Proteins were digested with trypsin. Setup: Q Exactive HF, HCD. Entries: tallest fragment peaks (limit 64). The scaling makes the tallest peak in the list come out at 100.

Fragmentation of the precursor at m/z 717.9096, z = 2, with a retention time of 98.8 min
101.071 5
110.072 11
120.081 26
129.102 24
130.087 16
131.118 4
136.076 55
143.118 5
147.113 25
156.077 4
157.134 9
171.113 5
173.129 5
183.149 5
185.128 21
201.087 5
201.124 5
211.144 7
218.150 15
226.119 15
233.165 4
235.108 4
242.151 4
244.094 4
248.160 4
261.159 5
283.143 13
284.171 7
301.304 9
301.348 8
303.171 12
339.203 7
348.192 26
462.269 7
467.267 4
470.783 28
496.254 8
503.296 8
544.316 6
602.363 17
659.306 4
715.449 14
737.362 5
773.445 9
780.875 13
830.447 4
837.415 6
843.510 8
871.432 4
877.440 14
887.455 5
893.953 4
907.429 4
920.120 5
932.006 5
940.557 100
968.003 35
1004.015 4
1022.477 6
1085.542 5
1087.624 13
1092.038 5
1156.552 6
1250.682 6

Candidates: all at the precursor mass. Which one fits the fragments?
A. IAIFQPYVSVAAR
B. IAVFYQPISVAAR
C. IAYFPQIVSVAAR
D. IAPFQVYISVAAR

C, peptide IAYFPQIVSVAAR.

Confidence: secure
Annotated peaks: 101.071: Imm-Q; 120.081: Imm-F; 136.076: Imm-Y; 143.118: internal-VA-CO; 157.134: a2; 171.113: internal-VA; 185.128: b2; 226.119: internal-PQ; 235.108: internal-AY; 242.151: internal-QI; 339.203: internal-PQI; 348.192: b3; 462.269: y9-NH3^2; 470.783: y9^2; 503.296: y5; 544.316: y10^2; 602.363: y6; 715.449: y7; 843.510: y8; 940.557: y9; 1087.624: y10; 1250.682: y11